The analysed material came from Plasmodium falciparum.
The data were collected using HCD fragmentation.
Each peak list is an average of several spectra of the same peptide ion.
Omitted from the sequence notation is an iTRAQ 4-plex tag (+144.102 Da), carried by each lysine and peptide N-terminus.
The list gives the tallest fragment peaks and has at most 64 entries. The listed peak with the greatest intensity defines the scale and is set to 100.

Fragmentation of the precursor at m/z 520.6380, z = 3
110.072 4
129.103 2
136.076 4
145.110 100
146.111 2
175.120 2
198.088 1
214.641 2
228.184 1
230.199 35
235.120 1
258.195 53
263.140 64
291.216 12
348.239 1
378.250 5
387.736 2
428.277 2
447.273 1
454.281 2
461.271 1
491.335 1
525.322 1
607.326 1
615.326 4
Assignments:
291.216	y1
146.111	y1 2+
378.250	y2
491.335	y3
258.195	b1
615.326	b4
230.199	a1
145.110	cleaved tag
Top candidate: INNELVQNLSK (99%)
Mods: only the fixed ones
Backbone bonds with an ion: 5 of 10